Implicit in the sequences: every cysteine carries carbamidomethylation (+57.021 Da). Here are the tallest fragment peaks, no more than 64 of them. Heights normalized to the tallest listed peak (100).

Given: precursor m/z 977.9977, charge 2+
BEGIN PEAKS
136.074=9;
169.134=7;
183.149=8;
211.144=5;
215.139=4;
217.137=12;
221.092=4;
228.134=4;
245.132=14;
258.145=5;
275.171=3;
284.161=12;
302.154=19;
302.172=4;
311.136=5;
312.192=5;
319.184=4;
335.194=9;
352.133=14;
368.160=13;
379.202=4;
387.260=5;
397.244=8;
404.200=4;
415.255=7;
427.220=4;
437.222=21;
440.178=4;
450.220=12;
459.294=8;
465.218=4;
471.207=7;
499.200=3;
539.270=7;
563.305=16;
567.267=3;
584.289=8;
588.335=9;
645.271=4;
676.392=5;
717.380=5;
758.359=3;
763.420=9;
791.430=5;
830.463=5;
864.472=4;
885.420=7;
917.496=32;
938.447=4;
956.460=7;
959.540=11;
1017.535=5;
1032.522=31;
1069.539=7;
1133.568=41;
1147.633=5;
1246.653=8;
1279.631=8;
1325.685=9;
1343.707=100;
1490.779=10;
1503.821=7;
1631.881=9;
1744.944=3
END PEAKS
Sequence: LMGYFPITN[Deamidated]SLEEALQK, probability 99%
Formula: C89H139N19O28S; Monoisotopic mass: 1953.9758 Da; Precursor mass error: +2.6 ppm; Intensity explained: 64%; Backbone bonds with an ion: 13 of 16; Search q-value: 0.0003; Stretches of unproven order: L1-M2, A14-L15, Q16-K17
Matched peaks:
136.074 immonium Y
183.149 int. PI-CO
211.144 int. PI
215.139 int. IT
217.137 a2
221.092 int. GY
245.132 b2
258.145 y2-NH3
275.171 y2
302.154 b3
312.192 int. PIT
352.133 int. MGY
368.160 int. GYF
427.220 int. PITN[Deamidated]
437.222 a4
459.294 y4
465.218 b4
499.200 int. MGYF
588.335 y5
717.380 y6
830.463 y7
917.496 y8
1032.522 y9
1133.568 y10
1246.653 y11
1325.685 y12-H2O
1343.707 y12
1490.779 y13

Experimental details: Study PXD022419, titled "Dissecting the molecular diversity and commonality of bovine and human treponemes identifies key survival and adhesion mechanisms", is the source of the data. Sample conditions: organism: Treponema phagedenis; material: cell pellet. The peptides come from proteins digested with trypsin. Instrument of acquisition: Q Exactive.